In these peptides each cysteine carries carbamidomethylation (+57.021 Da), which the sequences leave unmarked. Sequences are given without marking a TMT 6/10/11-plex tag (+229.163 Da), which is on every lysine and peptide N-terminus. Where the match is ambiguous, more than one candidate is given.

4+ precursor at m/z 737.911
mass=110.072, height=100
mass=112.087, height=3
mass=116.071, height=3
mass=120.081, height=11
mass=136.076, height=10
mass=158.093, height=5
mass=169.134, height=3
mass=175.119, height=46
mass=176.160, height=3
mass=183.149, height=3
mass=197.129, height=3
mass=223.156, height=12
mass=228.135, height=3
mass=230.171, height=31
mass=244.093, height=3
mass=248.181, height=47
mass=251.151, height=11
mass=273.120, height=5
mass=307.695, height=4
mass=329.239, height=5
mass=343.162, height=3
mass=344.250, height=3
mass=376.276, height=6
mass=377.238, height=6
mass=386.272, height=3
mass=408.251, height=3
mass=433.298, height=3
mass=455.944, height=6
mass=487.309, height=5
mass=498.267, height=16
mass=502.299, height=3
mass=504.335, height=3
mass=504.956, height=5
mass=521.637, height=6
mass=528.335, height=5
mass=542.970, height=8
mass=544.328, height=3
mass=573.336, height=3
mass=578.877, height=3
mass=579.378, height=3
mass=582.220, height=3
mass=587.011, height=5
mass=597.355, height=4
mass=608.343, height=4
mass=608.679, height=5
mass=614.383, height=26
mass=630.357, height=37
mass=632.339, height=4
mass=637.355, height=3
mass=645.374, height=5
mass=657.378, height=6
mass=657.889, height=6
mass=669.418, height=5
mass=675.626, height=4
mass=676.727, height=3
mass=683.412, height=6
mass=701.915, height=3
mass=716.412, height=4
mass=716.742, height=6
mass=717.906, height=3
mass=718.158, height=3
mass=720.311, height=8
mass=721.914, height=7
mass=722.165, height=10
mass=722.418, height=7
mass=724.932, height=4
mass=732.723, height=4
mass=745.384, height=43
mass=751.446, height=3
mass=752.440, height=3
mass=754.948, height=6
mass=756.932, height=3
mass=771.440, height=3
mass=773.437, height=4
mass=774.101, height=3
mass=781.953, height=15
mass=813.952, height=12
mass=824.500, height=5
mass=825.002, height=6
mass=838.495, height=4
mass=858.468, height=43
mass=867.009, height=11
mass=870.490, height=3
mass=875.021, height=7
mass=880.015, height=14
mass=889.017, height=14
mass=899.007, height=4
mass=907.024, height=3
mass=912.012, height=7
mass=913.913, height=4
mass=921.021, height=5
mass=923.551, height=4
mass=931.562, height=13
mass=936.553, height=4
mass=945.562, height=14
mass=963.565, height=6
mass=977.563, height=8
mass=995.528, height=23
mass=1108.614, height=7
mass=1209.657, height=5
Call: RLDSRPVLQAM(ox)NLTLHLDGAVLDR
Est. probability: 99%
Bond coverage: 14 of 23
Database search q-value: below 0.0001
Observed mass: 2947.615 Da
Peak assignments: imm. H 110.072, y1 175.119, y8 858.468, y7 745.384, y6 630.357, intact tag 230.171, b3 614.383, y9 995.528, y9²⁺ 498.267, internal-LH-CO 223.156, b12²⁺ 813.952, internal-LH 251.151, prec-CH4SO⁴⁺ 13C 722.165, b12³⁺ 542.970, b15²⁺ 977.563, prec-CH4SO⁴⁺ 13C2 722.418, prec-CH4SO⁴⁺ 721.914, b14-H2O²⁺ 912.012, y10 1108.614, b10³⁺ 455.944, b10²⁺ 683.412, y1-NH3 158.093, y11 1209.657, b11³⁺ 504.956, b14²⁺ 921.021, y2-NH3 273.120, b3-NH3 597.355, b3²⁺ 307.695, b6-H2O 936.553, internal-DGAV 343.162, internal-PV 197.129, b13²⁺ 870.490, y4 502.299, b11²⁺ 756.932, internal-DGA 244.093, b1 386.272, internal-PV-CO 169.134, internal-NL 228.135, y5 573.336, imm. R-NH3 112.087

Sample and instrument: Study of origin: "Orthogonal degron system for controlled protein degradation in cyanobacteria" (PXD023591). Source species: Synechococcus elongatus PCC 7942 = FACHB-805. The sample: strain: PCC 7942; method: TMT labelling, nanoLC-MS/MS Q Exactive HF-X, HCD DDA; mixed conditions: uninduced, 2 h induced, 4 h induced degron system (3 replicates each). The peptides result from digestion with trypsin.